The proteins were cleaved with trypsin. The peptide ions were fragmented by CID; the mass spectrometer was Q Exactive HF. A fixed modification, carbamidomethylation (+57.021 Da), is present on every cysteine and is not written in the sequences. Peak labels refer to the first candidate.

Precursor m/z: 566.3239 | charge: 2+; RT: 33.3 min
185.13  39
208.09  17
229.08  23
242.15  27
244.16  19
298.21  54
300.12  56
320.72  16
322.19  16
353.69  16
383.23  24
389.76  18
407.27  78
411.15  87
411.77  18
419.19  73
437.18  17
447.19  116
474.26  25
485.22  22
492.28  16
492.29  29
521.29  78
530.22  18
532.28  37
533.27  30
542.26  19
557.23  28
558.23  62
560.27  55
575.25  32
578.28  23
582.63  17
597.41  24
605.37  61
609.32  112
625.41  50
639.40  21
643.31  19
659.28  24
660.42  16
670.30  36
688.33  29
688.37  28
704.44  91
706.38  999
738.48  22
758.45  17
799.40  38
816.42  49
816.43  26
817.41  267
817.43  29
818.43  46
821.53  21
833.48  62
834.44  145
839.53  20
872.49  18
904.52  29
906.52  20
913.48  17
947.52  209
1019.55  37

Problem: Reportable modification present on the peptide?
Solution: The answer is no.

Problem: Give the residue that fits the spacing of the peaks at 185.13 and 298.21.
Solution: The spacing comes out at 113.08. That corresponds to leucine or isoleucine (L/I), residue mass 113.08.

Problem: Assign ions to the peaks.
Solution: 407.27 [y(3) +FLK], 609.32 [y(5) +SD], 706.38 [y(6) +P], 353.69 [y(6)++], 834.44 [y(7) +Q], 947.52 [y(8) +L], 474.26 [y(8)++], 185.13 [b(2) +AL], 298.21 [b(3) +L], 688.37 [y(6)-H2O], 816.42 [y(7)-H2O], 817.41 [y(7)-NH3], 242.15 [LQ internal], 300.12 [PSD internal], 447.19 [PSDF internal], 560.27 [PSDFL internal]

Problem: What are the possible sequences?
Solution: ALLQPSDFLK, 0.99

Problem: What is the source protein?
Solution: Pleckstrin homology domain-containing family G member 5 (Plekhg5, Q66T02), residues 484 to 493.

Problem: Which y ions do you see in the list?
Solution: y3, y5, y6, y7 and y8.

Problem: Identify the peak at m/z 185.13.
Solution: At m/z 185.13 the ion is b(2), which denotes the first 2 residues (AL), charge 1+.

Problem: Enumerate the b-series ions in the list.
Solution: b2 and b3.